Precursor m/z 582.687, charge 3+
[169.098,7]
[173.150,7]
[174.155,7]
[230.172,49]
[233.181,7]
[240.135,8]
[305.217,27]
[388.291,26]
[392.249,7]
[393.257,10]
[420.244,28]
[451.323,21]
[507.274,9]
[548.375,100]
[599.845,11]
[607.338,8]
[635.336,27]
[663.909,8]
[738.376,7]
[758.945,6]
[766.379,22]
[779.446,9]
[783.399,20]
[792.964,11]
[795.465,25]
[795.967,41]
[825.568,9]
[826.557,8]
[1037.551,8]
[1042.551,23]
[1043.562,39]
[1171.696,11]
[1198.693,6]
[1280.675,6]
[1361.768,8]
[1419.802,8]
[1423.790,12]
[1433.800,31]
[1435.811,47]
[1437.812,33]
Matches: {"(tmtpro)-DSQMK(tmtpro)PK(tmtpro)": "99%"}
Chemical formula: C58[13C]21H135N13[15N]6O21S; Bonds covered: 6 of 6; Measured neutral mass: 1745.039 Da; Stretches of unproven order: none
Annotation: y2 = 548.375, b1 = 420.244, cleaved tag = 305.217, b3 = 635.336, b4 = 766.379, y1 = 451.323, b5++ = 599.845, int(SQMK(tmtpro)) = 779.446, b2 = 507.274, a3 = 607.338, y6++ = 663.909, a1 = 392.249, b5 = 1198.693

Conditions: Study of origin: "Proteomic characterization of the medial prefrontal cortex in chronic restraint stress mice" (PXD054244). Source organism: Mus musculus. Sample conditions: material: medial prefrontal cortex. Protease used: trypsin. What were the spectra measured on? Orbitrap Fusion Lumos.